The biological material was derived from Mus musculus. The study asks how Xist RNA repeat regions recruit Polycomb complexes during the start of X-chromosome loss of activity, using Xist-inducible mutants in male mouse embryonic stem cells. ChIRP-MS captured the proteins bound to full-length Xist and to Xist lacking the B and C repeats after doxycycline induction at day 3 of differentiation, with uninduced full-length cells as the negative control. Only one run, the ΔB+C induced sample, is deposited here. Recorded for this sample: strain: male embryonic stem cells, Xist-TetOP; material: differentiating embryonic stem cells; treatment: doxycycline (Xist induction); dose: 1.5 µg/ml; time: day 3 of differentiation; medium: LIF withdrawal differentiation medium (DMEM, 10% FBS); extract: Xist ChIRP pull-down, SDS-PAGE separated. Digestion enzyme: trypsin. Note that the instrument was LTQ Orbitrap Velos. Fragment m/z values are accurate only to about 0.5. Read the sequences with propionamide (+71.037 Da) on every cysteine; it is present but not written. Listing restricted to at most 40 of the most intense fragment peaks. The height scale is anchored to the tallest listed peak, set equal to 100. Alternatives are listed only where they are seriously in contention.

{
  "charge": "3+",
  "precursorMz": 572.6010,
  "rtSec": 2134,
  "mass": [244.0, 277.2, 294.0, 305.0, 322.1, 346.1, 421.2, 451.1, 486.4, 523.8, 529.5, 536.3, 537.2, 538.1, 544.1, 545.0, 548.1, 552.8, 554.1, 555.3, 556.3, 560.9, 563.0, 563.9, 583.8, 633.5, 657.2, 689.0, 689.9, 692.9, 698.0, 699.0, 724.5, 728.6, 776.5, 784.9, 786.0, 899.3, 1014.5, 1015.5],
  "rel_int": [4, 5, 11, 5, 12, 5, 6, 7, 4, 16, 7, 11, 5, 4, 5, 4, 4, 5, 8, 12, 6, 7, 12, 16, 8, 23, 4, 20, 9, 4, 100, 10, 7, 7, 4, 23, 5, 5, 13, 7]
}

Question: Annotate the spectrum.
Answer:
421.2	y3 +VFR
536.3	y4 +D
583.8	y10^2+
633.5	y11^2+ +V
784.9	y13^2+ +CE
523.8	y13^3+
451.1	b3 +FCE
294.0	a2
322.1	y2 or b2
689.0	b12-H2O^2+ or y12-H2O^2+
698.0	y12^2+ or b12^2+

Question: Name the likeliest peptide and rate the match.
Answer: FCEVAKENGMDVFR
How sure: 0.99

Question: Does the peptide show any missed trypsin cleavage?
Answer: The enzyme failed to cut after K6, giving a count of 1.

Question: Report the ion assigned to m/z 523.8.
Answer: The ion at m/z 523.8 is y13^3+, corresponding to the last 13 residues (CEVAKENGMDVFR), charge 3+.